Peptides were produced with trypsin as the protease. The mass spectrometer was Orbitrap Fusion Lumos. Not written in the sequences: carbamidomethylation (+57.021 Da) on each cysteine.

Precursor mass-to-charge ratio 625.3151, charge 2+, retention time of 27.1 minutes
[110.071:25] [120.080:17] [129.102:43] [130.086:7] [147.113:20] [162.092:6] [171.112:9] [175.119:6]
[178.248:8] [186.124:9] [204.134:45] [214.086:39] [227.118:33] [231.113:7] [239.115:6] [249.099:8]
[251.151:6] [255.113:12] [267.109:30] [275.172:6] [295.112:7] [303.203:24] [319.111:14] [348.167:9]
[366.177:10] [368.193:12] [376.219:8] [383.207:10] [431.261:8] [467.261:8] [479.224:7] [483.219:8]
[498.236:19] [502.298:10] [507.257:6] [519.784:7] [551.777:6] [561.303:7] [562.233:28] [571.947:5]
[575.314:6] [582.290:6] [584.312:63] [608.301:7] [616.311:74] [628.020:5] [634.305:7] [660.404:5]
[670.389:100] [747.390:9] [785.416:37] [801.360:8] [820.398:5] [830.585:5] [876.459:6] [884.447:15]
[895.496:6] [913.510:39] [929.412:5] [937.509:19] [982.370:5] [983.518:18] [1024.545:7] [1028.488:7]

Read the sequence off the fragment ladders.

Precursor at m/z 625.3151 and 2+, hence neutral mass 1248.616 Da.

y ions, from the C-terminus, starting at water plus a proton (19.018):
y1 147.113: +128.095 = K
y2 204.134: +57.021 = G
y3 275.172: +71.038 = A
y4 376.219: +101.047 = T
y6 634.305: +258.086 = perhaps E + E
y7 747.390: +113.085 = L/I
y8 884.447: +137.057 = H
y9 983.518: +99.071 = V
Last y -> MH+ (whole peptide): 266.10 = a gap that fits E + H (order open)

From a start of one proton (1.007), the b ions read from the N-terminal end:
b2 267.109: +266.102 = a gap that fits E + H (order open)
b3 366.177: +99.068 = V

What the steps support is (266.102 Da)VHL(258.086 Da)TAGK; they leave the rest open. L = Leu or Ile.

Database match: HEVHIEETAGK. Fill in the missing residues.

The gap of 266.102 is HE, calculated 266.102.
The gap of 258.086 is EE, calculated 258.085.
Peptide mass: 1248.610 Da (calculated).

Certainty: 99%
Fragment assignments: 147.113 = y(1) | 204.134 = y(2) | 275.172 = y(3) | 376.219 = y(4) | 634.305 = y(6) | 747.390 = y(7) | 884.447 = y(8) | 983.518 = y(9) | 267.109 = b(2) | 366.177 = b(3) | 129.102 = y(1)-H2O | 130.086 = y(1)-NH3 | 186.124 = y(2)-H2O | 249.099 = b(2)-H2O | 348.167 = b(3)-H2O | 479.224 = b(8)-H2O 2+ | 1028.488 = b(9)-H2O | 239.115 = a(2) | 110.071 = H immonium